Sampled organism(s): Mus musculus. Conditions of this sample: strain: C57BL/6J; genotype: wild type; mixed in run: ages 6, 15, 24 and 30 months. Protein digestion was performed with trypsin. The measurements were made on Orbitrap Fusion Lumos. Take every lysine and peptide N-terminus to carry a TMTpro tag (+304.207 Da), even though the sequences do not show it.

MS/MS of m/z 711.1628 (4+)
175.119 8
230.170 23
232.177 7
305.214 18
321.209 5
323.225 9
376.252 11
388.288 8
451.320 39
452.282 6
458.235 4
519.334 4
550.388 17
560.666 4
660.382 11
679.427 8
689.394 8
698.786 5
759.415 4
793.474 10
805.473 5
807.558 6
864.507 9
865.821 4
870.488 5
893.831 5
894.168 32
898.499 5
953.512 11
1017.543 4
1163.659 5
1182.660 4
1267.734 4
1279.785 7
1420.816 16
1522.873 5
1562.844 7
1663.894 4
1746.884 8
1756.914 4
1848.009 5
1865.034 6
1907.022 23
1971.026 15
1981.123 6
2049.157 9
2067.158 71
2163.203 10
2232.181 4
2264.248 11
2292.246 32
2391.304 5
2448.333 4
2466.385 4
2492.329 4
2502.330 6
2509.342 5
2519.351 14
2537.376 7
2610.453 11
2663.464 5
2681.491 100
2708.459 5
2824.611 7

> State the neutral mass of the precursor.
From (m/z − 1.00728) × 4 we get 2840.622 Da.

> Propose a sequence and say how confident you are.
AKQTLENERGELANEVK
How sure: 0.99

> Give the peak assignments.
451.320 y1, 550.388 y2, 679.427 y3, 793.474 y4, 864.507 y5, 1163.659 y8, 660.382 y9(2+), 1562.844 y11, 953.512 y14(2+), 1017.543 y15(2+), 2466.385 y16, 376.252 b1, 519.334 b4(2+), 1279.785 b6, 1522.873 b8, 1865.034 b11, 2049.157 b13, 2163.203 b14, 2292.246 b15, 2391.304 b16, 1848.009 b11-NH3, 2264.248 a15, 305.214 intact tag

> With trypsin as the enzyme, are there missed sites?
2 (after K2 and R9).

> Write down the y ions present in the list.
y1, y2, y3, y4, y5, y8, y9, y11, y14, y15 and y16.